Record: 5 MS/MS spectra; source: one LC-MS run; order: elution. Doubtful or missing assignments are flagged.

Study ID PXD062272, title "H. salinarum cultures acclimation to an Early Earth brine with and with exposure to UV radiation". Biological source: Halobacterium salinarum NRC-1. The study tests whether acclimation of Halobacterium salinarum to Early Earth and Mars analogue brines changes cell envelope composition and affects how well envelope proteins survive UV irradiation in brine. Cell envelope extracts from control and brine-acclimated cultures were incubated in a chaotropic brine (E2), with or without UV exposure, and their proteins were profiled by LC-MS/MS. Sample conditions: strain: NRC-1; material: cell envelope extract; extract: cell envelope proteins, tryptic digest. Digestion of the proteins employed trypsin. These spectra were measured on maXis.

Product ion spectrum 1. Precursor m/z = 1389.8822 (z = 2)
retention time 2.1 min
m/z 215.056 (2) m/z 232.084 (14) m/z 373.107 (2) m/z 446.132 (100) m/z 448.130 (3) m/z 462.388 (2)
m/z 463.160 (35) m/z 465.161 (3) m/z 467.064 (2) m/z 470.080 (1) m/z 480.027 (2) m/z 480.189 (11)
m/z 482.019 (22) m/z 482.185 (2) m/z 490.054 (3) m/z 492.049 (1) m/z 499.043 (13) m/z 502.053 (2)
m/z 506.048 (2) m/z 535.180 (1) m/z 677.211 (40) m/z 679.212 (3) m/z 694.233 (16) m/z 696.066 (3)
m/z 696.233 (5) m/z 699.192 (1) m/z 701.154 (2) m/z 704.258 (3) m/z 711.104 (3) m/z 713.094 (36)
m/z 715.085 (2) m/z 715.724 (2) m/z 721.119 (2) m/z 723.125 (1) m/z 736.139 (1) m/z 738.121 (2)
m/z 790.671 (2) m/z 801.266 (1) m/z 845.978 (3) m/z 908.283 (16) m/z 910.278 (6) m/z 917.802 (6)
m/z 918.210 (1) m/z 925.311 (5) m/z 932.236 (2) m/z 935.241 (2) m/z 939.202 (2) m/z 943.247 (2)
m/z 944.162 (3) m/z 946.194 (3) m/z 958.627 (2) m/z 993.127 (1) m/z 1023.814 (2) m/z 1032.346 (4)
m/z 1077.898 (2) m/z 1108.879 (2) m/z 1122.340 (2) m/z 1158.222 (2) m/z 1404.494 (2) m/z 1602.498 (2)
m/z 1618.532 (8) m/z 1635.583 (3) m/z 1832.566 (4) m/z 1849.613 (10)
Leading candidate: unassigned
Neutral mass: 2777.750 Da

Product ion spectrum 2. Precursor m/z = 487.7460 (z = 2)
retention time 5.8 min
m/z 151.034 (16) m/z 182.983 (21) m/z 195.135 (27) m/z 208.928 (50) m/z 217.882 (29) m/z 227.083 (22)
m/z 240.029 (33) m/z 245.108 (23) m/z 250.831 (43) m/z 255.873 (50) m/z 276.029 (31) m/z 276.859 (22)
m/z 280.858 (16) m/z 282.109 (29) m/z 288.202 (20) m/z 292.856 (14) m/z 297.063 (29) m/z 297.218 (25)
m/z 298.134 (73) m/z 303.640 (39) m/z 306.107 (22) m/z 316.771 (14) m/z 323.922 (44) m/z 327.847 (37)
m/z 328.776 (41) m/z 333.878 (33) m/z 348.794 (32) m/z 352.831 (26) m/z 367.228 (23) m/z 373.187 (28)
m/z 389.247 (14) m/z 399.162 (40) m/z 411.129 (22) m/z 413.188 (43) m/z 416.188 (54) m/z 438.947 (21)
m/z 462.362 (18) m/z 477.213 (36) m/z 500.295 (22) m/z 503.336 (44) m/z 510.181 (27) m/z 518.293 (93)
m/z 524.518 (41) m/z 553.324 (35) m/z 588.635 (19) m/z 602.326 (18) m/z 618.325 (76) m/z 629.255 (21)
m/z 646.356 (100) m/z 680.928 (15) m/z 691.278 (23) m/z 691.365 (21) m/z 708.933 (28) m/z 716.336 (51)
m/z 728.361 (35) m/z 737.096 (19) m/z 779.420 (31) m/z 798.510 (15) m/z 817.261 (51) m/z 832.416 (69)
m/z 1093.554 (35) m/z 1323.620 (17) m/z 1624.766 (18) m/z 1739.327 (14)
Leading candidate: AADAQETLR
Confidence: probable
Other possibilities: n/a
Error: -5.6 ppm
Cleavages seen: 5 of 8
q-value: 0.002
From protein: DUF304 domain protein (VNG_1355H, Q9HQ30)
Neutral mass: 973.477 Da
Marked peaks:
m/z 151.034 (16) [unassigned] m/z 182.983 (21) [unassigned] m/z 195.135 (27) [unassigned] m/z 208.928 (50) [unassigned] m/z 217.882 (29) [unassigned] m/z 227.083 (22) [unassigned]
m/z 240.029 (33) [unassigned] m/z 245.108 (23) [unassigned] m/z 250.831 (43) [unassigned] m/z 255.873 (50) [unassigned] m/z 276.029 (31) [unassigned] m/z 276.859 (22) [unassigned]
m/z 280.858 (16) [unassigned] m/z 282.109 (29) [unassigned] m/z 288.202 (20) [y2] m/z 292.856 (14) [unassigned] m/z 297.063 (29) [unassigned] m/z 297.218 (25) [unassigned]
m/z 298.134 (73) [unassigned] m/z 303.640 (39) [unassigned] m/z 306.107 (22) [unassigned] m/z 316.771 (14) [unassigned] m/z 323.922 (44) [unassigned] m/z 327.847 (37) [unassigned]
m/z 328.776 (41) [unassigned] m/z 333.878 (33) [unassigned] m/z 348.794 (32) [unassigned] m/z 352.831 (26) [unassigned] m/z 367.228 (23) [unassigned] m/z 373.187 (28) [unassigned]
m/z 389.247 (14) [y3] m/z 399.162 (40) [unassigned] m/z 411.129 (22) [unassigned] m/z 413.188 (43) [unassigned] m/z 416.188 (54) [unassigned] m/z 438.947 (21) [unassigned]
m/z 462.362 (18) [unassigned] m/z 477.213 (36) [unassigned] m/z 500.295 (22) [unassigned] m/z 503.336 (44) [unassigned] m/z 510.181 (27) [unassigned] m/z 518.293 (93) [y4]
m/z 524.518 (41) [unassigned] m/z 553.324 (35) [unassigned] m/z 588.635 (19) [unassigned] m/z 602.326 (18) [unassigned] m/z 618.325 (76) [unassigned] m/z 629.255 (21) [unassigned]
m/z 646.356 (100) [y5] m/z 680.928 (15) [unassigned] m/z 691.278 (23) [unassigned] m/z 691.365 (21) [unassigned] m/z 708.933 (28) [unassigned] m/z 716.336 (51) [unassigned]
m/z 728.361 (35) [unassigned] m/z 737.096 (19) [unassigned] m/z 779.420 (31) [unassigned] m/z 798.510 (15) [unassigned] m/z 817.261 (51) [unassigned] m/z 832.416 (69) [y7]
m/z 1093.554 (35) [unassigned] m/z 1323.620 (17) [unassigned] m/z 1624.766 (18) [unassigned] m/z 1739.327 (14) [unassigned]

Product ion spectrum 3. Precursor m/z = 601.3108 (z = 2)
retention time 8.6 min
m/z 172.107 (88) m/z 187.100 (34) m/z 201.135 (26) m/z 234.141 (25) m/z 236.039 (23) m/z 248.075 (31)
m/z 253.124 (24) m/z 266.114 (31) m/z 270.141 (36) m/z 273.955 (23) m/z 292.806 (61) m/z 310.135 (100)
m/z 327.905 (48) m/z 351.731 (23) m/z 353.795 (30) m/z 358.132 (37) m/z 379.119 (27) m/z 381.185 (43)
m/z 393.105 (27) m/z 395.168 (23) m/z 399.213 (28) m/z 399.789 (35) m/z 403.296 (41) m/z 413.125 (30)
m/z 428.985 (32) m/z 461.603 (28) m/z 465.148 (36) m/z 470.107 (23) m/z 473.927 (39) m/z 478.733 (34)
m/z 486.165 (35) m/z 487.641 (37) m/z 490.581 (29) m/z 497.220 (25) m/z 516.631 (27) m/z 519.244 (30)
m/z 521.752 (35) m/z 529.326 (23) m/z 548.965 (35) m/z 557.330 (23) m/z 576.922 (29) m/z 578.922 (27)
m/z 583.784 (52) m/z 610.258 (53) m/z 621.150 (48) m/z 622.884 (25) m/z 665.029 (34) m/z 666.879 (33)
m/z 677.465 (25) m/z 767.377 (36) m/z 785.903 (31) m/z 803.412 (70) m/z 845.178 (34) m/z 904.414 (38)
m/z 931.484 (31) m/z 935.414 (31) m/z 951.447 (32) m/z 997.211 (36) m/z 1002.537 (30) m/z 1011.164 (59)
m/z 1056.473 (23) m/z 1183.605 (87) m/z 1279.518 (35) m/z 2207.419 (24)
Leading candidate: QAAGADNINLSK
Confidence: likely
Other possibilities: n/a
Neutral mass: 1200.607 Da
Marked peaks:
m/z 172.107 (88) [a2] m/z 187.100 (34) [unassigned] m/z 201.135 (26) [unassigned] m/z 234.141 (25) [y2] m/z 236.039 (23) [unassigned] m/z 248.075 (31) [unassigned]
m/z 253.124 (24) [unassigned] m/z 266.114 (31) [unassigned] m/z 270.141 (36) [unassigned] m/z 273.955 (23) [unassigned] m/z 292.806 (61) [unassigned] m/z 310.135 (100) [unassigned]
m/z 327.905 (48) [unassigned] m/z 351.731 (23) [unassigned] m/z 353.795 (30) [unassigned] m/z 358.132 (37) [unassigned] m/z 379.119 (27) [unassigned] m/z 381.185 (43) [b5-18]
m/z 393.105 (27) [unassigned] m/z 395.168 (23) [unassigned] m/z 399.213 (28) [unassigned] m/z 399.789 (35) [unassigned] m/z 403.296 (41) [unassigned] m/z 413.125 (30) [unassigned]
m/z 428.985 (32) [unassigned] m/z 461.603 (28) [unassigned] m/z 465.148 (36) [unassigned] m/z 470.107 (23) [unassigned] m/z 473.927 (39) [unassigned] m/z 478.733 (34) [unassigned]
m/z 486.165 (35) [unassigned] m/z 487.641 (37) [unassigned] m/z 490.581 (29) [unassigned] m/z 497.220 (25) [unassigned] m/z 516.631 (27) [unassigned] m/z 519.244 (30) [unassigned]
m/z 521.752 (35) [unassigned] m/z 529.326 (23) [unassigned] m/z 548.965 (35) [unassigned] m/z 557.330 (23) [y5-17] m/z 576.922 (29) [unassigned] m/z 578.922 (27) [unassigned]
m/z 583.784 (52) [unassigned] m/z 610.258 (53) [b7-18] m/z 621.150 (48) [unassigned] m/z 622.884 (25) [unassigned] m/z 665.029 (34) [unassigned] m/z 666.879 (33) [unassigned]
m/z 677.465 (25) [unassigned] m/z 767.377 (36) [unassigned] m/z 785.903 (31) [unassigned] m/z 803.412 (70) [y7] m/z 845.178 (34) [unassigned] m/z 904.414 (38) [unassigned]
m/z 931.484 (31) [y9] m/z 935.414 (31) [unassigned] m/z 951.447 (32) [b10-17] m/z 997.211 (36) [unassigned] m/z 1002.537 (30) [y10] m/z 1011.164 (59) [unassigned]
m/z 1056.473 (23) [unassigned] m/z 1183.605 (87) [unassigned] m/z 1279.518 (35) [unassigned] m/z 2207.419 (24) [unassigned]

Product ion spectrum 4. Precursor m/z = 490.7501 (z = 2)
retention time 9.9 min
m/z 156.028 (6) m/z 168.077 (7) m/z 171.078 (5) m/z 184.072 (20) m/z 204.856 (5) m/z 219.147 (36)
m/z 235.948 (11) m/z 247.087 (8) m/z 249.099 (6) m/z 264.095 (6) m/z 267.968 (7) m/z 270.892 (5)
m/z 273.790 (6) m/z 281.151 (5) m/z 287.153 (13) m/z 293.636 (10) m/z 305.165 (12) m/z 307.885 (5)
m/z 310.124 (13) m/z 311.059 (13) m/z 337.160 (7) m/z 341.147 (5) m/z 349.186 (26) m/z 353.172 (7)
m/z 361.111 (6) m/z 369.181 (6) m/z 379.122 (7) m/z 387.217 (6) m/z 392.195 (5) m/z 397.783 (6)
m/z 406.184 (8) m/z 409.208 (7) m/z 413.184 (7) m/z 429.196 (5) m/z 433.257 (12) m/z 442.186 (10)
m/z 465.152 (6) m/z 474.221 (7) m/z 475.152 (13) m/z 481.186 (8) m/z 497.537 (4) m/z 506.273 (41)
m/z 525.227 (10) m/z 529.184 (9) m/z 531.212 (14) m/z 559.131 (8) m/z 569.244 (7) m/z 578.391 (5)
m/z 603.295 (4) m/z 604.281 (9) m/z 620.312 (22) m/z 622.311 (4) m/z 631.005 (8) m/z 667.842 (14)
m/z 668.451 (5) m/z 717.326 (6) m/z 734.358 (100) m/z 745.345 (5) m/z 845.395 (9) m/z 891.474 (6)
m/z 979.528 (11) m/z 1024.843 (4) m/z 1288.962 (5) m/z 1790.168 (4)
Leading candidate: FVNNPSFR
Confidence: likely
Other possibilities: n/a
Neutral mass: 979.486 Da
Marked peaks:
m/z 156.028 (6) [unassigned] m/z 168.077 (7) [unassigned] m/z 171.078 (5) [unassigned] m/z 184.072 (20) [unassigned] m/z 204.856 (5) [unassigned] m/z 219.147 (36) [a2]
m/z 235.948 (11) [unassigned] m/z 247.087 (8) [unassigned] m/z 249.099 (6) [unassigned] m/z 264.095 (6) [unassigned] m/z 267.968 (7) [unassigned] m/z 270.892 (5) [unassigned]
m/z 273.790 (6) [unassigned] m/z 281.151 (5) [unassigned] m/z 287.153 (13) [unassigned] m/z 293.636 (10) [unassigned] m/z 305.165 (12) [y2-17] m/z 307.885 (5) [unassigned]
m/z 310.124 (13) [unassigned] m/z 311.059 (13) [unassigned] m/z 337.160 (7) [unassigned] m/z 341.147 (5) [unassigned] m/z 349.186 (26) [unassigned] m/z 353.172 (7) [unassigned]
m/z 361.111 (6) [unassigned] m/z 369.181 (6) [unassigned] m/z 379.122 (7) [unassigned] m/z 387.217 (6) [unassigned] m/z 392.195 (5) [y3-17] m/z 397.783 (6) [unassigned]
m/z 406.184 (8) [unassigned] m/z 409.208 (7) [unassigned] m/z 413.184 (7) [unassigned] m/z 429.196 (5) [unassigned] m/z 433.257 (12) [unassigned] m/z 442.186 (10) [unassigned]
m/z 465.152 (6) [unassigned] m/z 474.221 (7) [unassigned] m/z 475.152 (13) [unassigned] m/z 481.186 (8) [unassigned] m/z 497.537 (4) [unassigned] m/z 506.273 (41) [y4]
m/z 525.227 (10) [unassigned] m/z 529.184 (9) [unassigned] m/z 531.212 (14) [unassigned] m/z 559.131 (8) [unassigned] m/z 569.244 (7) [unassigned] m/z 578.391 (5) [unassigned]
m/z 603.295 (4) [y5-17] m/z 604.281 (9) [unassigned] m/z 620.312 (22) [y5] m/z 622.311 (4) [unassigned] m/z 631.005 (8) [unassigned] m/z 667.842 (14) [unassigned]
m/z 668.451 (5) [unassigned] m/z 717.326 (6) [y6-17] m/z 734.358 (100) [y6] m/z 745.345 (5) [unassigned] m/z 845.395 (9) [unassigned] m/z 891.474 (6) [unassigned]
m/z 979.528 (11) [unassigned] m/z 1024.843 (4) [unassigned] m/z 1288.962 (5) [unassigned] m/z 1790.168 (4) [unassigned]

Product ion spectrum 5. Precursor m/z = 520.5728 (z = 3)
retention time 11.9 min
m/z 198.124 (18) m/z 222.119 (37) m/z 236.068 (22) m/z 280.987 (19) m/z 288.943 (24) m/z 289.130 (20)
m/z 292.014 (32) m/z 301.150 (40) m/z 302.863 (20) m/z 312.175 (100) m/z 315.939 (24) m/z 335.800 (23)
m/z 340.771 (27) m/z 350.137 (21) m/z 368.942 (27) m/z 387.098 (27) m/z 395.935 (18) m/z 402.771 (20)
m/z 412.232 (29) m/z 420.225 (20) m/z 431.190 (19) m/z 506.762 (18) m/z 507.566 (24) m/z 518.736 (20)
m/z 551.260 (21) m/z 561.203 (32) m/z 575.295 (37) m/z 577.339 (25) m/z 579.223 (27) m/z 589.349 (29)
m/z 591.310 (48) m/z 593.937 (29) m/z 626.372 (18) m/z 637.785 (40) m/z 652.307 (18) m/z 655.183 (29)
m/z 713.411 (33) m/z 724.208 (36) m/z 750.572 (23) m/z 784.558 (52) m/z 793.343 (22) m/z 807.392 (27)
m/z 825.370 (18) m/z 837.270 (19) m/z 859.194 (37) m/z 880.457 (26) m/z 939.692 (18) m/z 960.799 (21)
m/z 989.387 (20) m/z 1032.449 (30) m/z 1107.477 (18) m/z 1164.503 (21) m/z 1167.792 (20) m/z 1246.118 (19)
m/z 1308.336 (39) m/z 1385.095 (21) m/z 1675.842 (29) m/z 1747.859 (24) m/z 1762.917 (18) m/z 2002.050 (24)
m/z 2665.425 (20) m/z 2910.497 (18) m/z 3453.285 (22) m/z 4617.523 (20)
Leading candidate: DGIIEGDGNYVDHR
Confidence: possible
Other possibilities: n/a
Neutral mass: 1558.697 Da
Marked peaks:
m/z 198.124 (18) [unassigned] m/z 222.119 (37) [unassigned] m/z 236.068 (22) [unassigned] m/z 280.987 (19) [unassigned] m/z 288.943 (24) [unassigned] m/z 289.130 (20) [unassigned]
m/z 292.014 (32) [unassigned] m/z 301.150 (40) [unassigned] m/z 302.863 (20) [unassigned] m/z 312.175 (100) [y2] m/z 315.939 (24) [unassigned] m/z 335.800 (23) [unassigned]
m/z 340.771 (27) [unassigned] m/z 350.137 (21) [unassigned] m/z 368.942 (27) [unassigned] m/z 387.098 (27) [unassigned] m/z 395.935 (18) [unassigned] m/z 402.771 (20) [unassigned]
m/z 412.232 (29) [unassigned] m/z 420.225 (20) [unassigned] m/z 431.190 (19) [unassigned] m/z 506.762 (18) [unassigned] m/z 507.566 (24) [unassigned] m/z 518.736 (20) [unassigned]
m/z 551.260 (21) [unassigned] m/z 561.203 (32) [unassigned] m/z 575.295 (37) [unassigned] m/z 577.339 (25) [unassigned] m/z 579.223 (27) [unassigned] m/z 589.349 (29) [unassigned]
m/z 591.310 (48) [unassigned] m/z 593.937 (29) [unassigned] m/z 626.372 (18) [unassigned] m/z 637.785 (40) [y11(2+)] m/z 652.307 (18) [unassigned] m/z 655.183 (29) [unassigned]
m/z 713.411 (33) [unassigned] m/z 724.208 (36) [unassigned] m/z 750.572 (23) [unassigned] m/z 784.558 (52) [unassigned] m/z 793.343 (22) [unassigned] m/z 807.392 (27) [unassigned]
m/z 825.370 (18) [unassigned] m/z 837.270 (19) [unassigned] m/z 859.194 (37) [unassigned] m/z 880.457 (26) [unassigned] m/z 939.692 (18) [unassigned] m/z 960.799 (21) [unassigned]
m/z 989.387 (20) [unassigned] m/z 1032.449 (30) [y9] m/z 1107.477 (18) [unassigned] m/z 1164.503 (21) [unassigned] m/z 1167.792 (20) [unassigned] m/z 1246.118 (19) [unassigned]
m/z 1308.336 (39) [unassigned] m/z 1385.095 (21) [unassigned] m/z 1675.842 (29) [unassigned] m/z 1747.859 (24) [unassigned] m/z 1762.917 (18) [unassigned] m/z 2002.050 (24) [unassigned]
m/z 2665.425 (20) [unassigned] m/z 2910.497 (18) [unassigned] m/z 3453.285 (22) [unassigned] m/z 4617.523 (20) [unassigned]